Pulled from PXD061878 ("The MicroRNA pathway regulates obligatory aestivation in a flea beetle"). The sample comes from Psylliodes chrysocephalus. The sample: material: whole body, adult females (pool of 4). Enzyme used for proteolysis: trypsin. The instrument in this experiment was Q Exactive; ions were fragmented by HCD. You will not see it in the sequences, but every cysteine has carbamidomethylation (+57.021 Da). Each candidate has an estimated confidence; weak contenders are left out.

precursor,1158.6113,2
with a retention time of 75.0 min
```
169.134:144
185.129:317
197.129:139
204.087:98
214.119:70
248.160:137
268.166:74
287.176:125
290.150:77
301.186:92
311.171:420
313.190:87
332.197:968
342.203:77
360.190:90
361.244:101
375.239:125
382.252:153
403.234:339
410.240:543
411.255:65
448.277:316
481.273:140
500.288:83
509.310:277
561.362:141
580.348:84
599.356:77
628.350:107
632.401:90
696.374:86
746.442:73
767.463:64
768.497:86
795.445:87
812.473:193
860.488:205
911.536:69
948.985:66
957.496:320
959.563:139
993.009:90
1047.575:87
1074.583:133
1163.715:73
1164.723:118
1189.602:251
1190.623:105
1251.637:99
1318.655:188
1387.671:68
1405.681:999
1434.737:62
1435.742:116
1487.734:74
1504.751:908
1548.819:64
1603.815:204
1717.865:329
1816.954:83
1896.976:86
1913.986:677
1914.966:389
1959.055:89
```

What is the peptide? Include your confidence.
{"AIFAPVNVVSEDDVNNALSLTK": "99%"}

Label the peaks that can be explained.
169.134: int PV-CO, 185.129: b(2)+, 197.129: int PV, 214.119: int VN, 248.160: y(2)+, 268.166: int APV, 311.171: int PVN, 313.190: int VNV, 332.197: b(3)+, 361.244: y(3)+, 375.239: a(4)+, 403.234: b(4)+, 410.240: int PVNV, 448.277: y(4)+, 500.288: b(5)+, 509.310: int PVNVV, 561.362: y(5)+, 599.356: b(6)+, 632.401: y(6)+, 696.374: b(7)-NH3+, 746.442: y(7)+, 795.445: b(8)-NH3+, 812.473: b(8)+, 860.488: y(8)+, 911.536: b(9)+, 948.985: y(18)-NH3++, 957.496: y(18)++, 959.563: y(9)+, 993.009: y(19)++, 1074.583: y(10)+, 1189.602: y(11)+, 1318.655: y(12)+, 1387.671: y(13)-H2O+, 1405.681: y(13)+, 1487.734: y(14)-NH3+, 1504.751: y(14)+, 1603.815: y(15)+, 1717.865: y(16)+, 1816.954: y(17)+, 1896.976: y(18)-NH3+, 1913.986: y(18)+

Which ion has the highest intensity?
m/z 1405.681: y(13)+, the last 13 residues (SEDDVNNALSLTK), charge 1+.

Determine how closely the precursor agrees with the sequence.
Taking 1158.6077 as the calculated m/z, the error equals +3.1 ppm.

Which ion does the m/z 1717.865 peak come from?
The ion at m/z 1717.865 is y(16)+, corresponding to the last 16 residues (NVVSEDDVNNALSLTK), charge 1+.